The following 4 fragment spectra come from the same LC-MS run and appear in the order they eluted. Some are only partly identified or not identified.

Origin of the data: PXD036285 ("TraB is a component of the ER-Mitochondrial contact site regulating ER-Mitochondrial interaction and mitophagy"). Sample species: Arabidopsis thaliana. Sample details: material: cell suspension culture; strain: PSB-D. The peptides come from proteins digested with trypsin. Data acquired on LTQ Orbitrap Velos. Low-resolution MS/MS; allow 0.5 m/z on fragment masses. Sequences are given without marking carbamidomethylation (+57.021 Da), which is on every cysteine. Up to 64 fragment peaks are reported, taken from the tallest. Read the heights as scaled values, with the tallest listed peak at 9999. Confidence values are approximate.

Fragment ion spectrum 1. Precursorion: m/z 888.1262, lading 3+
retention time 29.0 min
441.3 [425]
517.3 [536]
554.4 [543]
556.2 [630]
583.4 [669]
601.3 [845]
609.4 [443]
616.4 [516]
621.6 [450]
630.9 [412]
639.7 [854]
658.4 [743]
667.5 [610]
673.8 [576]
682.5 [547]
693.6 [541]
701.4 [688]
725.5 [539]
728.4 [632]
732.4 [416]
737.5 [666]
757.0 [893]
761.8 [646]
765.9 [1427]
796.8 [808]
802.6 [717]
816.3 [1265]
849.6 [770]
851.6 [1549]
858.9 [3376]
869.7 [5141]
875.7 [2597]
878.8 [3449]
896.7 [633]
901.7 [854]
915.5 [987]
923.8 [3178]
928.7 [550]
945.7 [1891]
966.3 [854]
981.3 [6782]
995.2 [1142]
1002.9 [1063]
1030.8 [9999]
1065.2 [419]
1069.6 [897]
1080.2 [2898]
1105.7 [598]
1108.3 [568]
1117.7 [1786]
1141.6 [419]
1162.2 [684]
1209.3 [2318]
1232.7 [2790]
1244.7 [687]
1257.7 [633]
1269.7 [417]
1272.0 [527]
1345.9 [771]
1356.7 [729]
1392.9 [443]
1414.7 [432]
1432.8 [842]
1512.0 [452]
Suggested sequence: LEDGSVVNMSVPIVLAIDDDQKFR with an M+2 precursor
Confidence: probable, 90%
Calculated monoisotopic mass: 2659.3527 Da
Intensity explained: 47%
Residues whose order the peaks leave open: L1-S5, N8-M9, S10-V11, I13-L15, A16-I17, D20-R24
Identified fragments:
441.3 [425] ?
517.3 [536] ?
554.4 [543] y9^2+
556.2 [630] ?
583.4 [669] b6-H2O
601.3 [845] b6
609.4 [443] ?
616.4 [516] ?
621.6 [450] ?
630.9 [412] ?
639.7 [854] ?
658.4 [743] ?
667.5 [610] ?
673.8 [576] ?
682.5 [547] b7-H2O
693.6 [541] y5
701.4 [688] ?
725.5 [539] ?
728.4 [632] ?
732.4 [416] ?
737.5 [666] ?
757.0 [893] ?
761.8 [646] ?
765.9 [1427] y13^2+
796.8 [808] ?
802.6 [717] ?
816.3 [1265] ?
849.6 [770] ?
851.6 [1549] ?
858.9 [3376] y15^2+
869.7 [5141] b17^2+
875.7 [2597] ?
878.8 [3449] ?
896.7 [633] ?
901.7 [854] ?
915.5 [987] ?
923.8 [3178] y7 or y16^2+
928.7 [550] ?
945.7 [1891] b9
966.3 [854] ?
981.3 [6782] y17^2+
995.2 [1142] ?
1002.9 [1063] ?
1030.8 [9999] y18^2+
1065.2 [419] ?
1069.6 [897] ?
1080.2 [2898] y19^2+
1105.7 [598] ?
1108.3 [568] ?
1117.7 [1786] ?
1141.6 [419] ?
1162.2 [684] ?
1209.3 [2318] ?
1232.7 [2790] ?
1244.7 [687] ?
1257.7 [633] ?
1269.7 [417] ?
1272.0 [527] ?
1345.9 [771] ?
1356.7 [729] ?
1392.9 [443] ?
1414.7 [432] ?
1432.8 [842] y12
1512.0 [452] ?

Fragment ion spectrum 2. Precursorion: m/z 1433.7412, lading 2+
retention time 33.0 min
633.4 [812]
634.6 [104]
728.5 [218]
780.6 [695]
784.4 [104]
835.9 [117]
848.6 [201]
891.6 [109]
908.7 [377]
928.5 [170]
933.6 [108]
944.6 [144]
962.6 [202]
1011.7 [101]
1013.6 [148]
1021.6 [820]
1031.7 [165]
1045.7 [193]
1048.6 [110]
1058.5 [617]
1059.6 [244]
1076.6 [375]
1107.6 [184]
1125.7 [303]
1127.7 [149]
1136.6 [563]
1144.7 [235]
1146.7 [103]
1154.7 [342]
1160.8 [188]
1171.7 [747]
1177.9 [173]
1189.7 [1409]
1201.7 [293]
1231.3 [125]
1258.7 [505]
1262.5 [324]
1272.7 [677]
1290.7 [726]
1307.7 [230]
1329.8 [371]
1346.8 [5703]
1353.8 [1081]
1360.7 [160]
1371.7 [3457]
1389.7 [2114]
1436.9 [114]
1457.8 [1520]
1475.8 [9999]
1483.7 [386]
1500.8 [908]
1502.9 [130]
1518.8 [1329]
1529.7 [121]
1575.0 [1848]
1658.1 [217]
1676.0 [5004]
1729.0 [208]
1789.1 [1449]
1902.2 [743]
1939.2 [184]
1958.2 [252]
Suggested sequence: DLIGM(ox)SNSELLTVEPLDLQFPFELK with an M+2 precursor
Confidence: uncertain, 50%
Competing matches: DLIGM(ox)SNSELITVEPLDLQFPFELK with an M+2 precursor [uncertain, 50%]
Identified fragments for the leading candidate:
633.4 [812] y5 or b6
634.6 [104] ?
728.5 [218] ?
780.6 [695] y6
784.4 [104] ?
835.9 [117] ?
848.6 [201] ?
891.6 [109] ?
908.7 [377] y7
928.5 [170] ?
933.6 [108] ?
944.6 [144] ?
962.6 [202] ?
1011.7 [101] ?
1013.6 [148] ?
1021.6 [820] y8
1031.7 [165] ?
1045.7 [193] ?
1048.6 [110] ?
1058.5 [617] b10-H2O
1059.6 [244] ?
1076.6 [375] b10
1107.6 [184] ?
1125.7 [303] ?
1127.7 [149] ?
1136.6 [563] y9
1144.7 [235] ?
1146.7 [103] ?
1154.7 [342] ?
1160.8 [188] ?
1171.7 [747] b11-H2O
1177.9 [173] ?
1189.7 [1409] b11
1201.7 [293] ?
1231.3 [125] ?
1258.7 [505] ?
1262.5 [324] ?
1272.7 [677] b12-H2O
1290.7 [726] b12
1307.7 [230] ?
1329.8 [371] y11-NH3
1346.8 [5703] y11
1353.8 [1081] ?
1360.7 [160] ?
1371.7 [3457] b13-H2O
1389.7 [2114] b13
1436.9 [114] ?
1457.8 [1520] y12-H2O
1475.8 [9999] y12
1483.7 [386] ?
1500.8 [908] b14-H2O
1502.9 [130] ?
1518.8 [1329] b14
1529.7 [121] ?
1575.0 [1848] y13
1658.1 [217] ?
1676.0 [5004] y14
1729.0 [208] b16
1789.1 [1449] y15
1902.2 [743] y16
1939.2 [184] ?
1958.2 [252] ?

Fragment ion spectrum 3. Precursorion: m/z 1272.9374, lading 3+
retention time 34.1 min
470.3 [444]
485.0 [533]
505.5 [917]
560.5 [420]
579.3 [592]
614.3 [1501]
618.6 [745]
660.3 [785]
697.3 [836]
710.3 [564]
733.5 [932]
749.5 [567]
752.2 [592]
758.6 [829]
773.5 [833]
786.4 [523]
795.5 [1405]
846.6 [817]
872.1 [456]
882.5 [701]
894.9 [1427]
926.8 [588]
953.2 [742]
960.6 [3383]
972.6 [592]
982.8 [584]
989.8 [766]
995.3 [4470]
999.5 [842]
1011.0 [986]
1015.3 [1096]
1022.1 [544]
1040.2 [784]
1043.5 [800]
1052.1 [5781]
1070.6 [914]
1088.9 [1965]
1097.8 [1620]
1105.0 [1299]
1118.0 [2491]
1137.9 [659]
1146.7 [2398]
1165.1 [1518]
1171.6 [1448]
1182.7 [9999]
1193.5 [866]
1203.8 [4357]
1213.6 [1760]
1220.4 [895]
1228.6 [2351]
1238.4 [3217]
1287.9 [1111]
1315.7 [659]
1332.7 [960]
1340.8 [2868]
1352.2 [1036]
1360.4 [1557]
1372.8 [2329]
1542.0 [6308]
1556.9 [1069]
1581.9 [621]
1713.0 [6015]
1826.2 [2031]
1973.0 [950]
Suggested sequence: QLPYLVGNIVEILEMNPEDDAEEDGANIDLDSQR with an M+2 precursor
Confidence: favoured, 65%
Competing matches: QLPYLVGN(deam)IVEILEMNPEDDAEEDGANIDLDSQR with an M+1 precursor [outside chance, 15%]; QLPYLVGNIVEILEMN(deam)PEDDAEEDGANIDLDSQR with an M+1 precursor [outside chance, 10%]
Identified fragments for the leading candidate:
470.3 [444] ?
485.0 [533] ?
505.5 [917] y4
560.5 [420] ?
579.3 [592] ?
614.3 [1501] ?
618.6 [745] y5
660.3 [785] ?
697.3 [836] ?
710.3 [564] ?
733.5 [932] y6
749.5 [567] ?
752.2 [592] ?
758.6 [829] ?
773.5 [833] ?
786.4 [523] ?
795.5 [1405] ?
846.6 [817] y7
872.1 [456] ?
882.5 [701] ?
894.9 [1427] ?
926.8 [588] ?
953.2 [742] ?
960.6 [3383] y8
972.6 [592] ?
982.8 [584] ?
989.8 [766] ?
995.3 [4470] y18^2+
999.5 [842] ?
1011.0 [986] ?
1015.3 [1096] ?
1022.1 [544] ?
1040.2 [784] ?
1043.5 [800] ?
1052.1 [5781] y19^2+
1070.6 [914] y10-H2O
1088.9 [1965] y10
1097.8 [1620] b10
1105.0 [1299] ?
1118.0 [2491] ?
1137.9 [659] ?
1146.7 [2398] ?
1165.1 [1518] ?
1171.6 [1448] ?
1182.7 [9999] ?
1193.5 [866] ?
1203.8 [4357] y11
1213.6 [1760] ?
1220.4 [895] ?
1228.6 [2351] ?
1238.4 [3217] y22^2+
1287.9 [1111] ?
1315.7 [659] y12-NH3
1332.7 [960] y12
1340.8 [2868] ?
1352.2 [1036] ?
1360.4 [1557] ?
1372.8 [2329] ?
1542.0 [6308] b28^2+
1556.9 [1069] ?
1581.9 [621] b14
1713.0 [6015] b15
1826.2 [2031] ?
1973.0 [950] ?

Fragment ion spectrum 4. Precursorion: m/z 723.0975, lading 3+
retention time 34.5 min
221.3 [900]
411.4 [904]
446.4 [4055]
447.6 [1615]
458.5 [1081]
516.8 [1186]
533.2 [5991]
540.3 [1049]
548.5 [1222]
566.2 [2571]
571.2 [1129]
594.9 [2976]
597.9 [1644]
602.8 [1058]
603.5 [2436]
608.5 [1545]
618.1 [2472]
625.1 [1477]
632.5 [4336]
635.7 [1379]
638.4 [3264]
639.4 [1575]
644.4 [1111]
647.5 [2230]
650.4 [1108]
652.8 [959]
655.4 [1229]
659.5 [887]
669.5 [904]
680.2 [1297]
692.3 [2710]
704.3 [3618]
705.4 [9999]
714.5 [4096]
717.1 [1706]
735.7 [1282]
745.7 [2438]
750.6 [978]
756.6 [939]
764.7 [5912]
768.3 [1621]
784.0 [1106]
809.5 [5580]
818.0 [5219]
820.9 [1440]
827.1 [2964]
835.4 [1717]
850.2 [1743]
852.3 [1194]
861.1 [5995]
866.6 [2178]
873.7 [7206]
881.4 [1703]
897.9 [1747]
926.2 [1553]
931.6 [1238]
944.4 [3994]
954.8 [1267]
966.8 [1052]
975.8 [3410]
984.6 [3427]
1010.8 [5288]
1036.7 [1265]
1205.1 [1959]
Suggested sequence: VVVDLLGLGLGSVAGALVSEGLK with an M+1 precursor
Confidence: secure, 99%
Calculated monoisotopic mass: 2165.2671 Da
Intensity explained: 45%
Species: Arabidopsis thaliana
Residues whose order the peaks leave open: V3-L6, G7-L8, L10-G11, S12-V13, G15-A16, E20-L22
Identified fragments:
221.3 [900] ?
411.4 [904] ?
446.4 [4055] y4
447.6 [1615] ?
458.5 [1081] ?
516.8 [1186] ?
533.2 [5991] y5
540.3 [1049] ?
548.5 [1222] ?
566.2 [2571] y12^2+
571.2 [1129] ?
594.9 [2976] ?
597.9 [1644] ?
602.8 [1058] ?
603.5 [2436] ?
608.5 [1545] ?
618.1 [2472] ?
625.1 [1477] ?
632.5 [4336] y6
635.7 [1379] ?
638.4 [3264] b14-H2O^2+
639.4 [1575] ?
644.4 [1111] ?
647.5 [2230] b14^2+
650.4 [1108] ?
652.8 [959] ?
655.4 [1229] ?
659.5 [887] ?
669.5 [904] ?
680.2 [1297] ?
692.3 [2710] ?
704.3 [3618] ?
705.4 [9999] ?
714.5 [4096] ?
717.1 [1706] parent-H2O^3+
735.7 [1282] ?
745.7 [2438] y7
750.6 [978] ?
756.6 [939] ?
764.7 [5912] y17^2+
768.3 [1621] b17^2+
784.0 [1106] ?
809.5 [5580] b8
818.0 [5219] ?
820.9 [1440] ?
827.1 [2964] ?
835.4 [1717] ?
850.2 [1743] ?
852.3 [1194] b19-H2O^2+
861.1 [5995] b19^2+
866.6 [2178] b9
873.7 [7206] y9
881.4 [1703] ?
897.9 [1747] ?
926.2 [1553] ?
931.6 [1238] ?
944.4 [3994] y10
954.8 [1267] ?
966.8 [1052] ?
975.8 [3410] ?
984.6 [3427] y21^2+
1010.8 [5288] b22^2+
1036.7 [1265] b11
1205.1 [1959] ?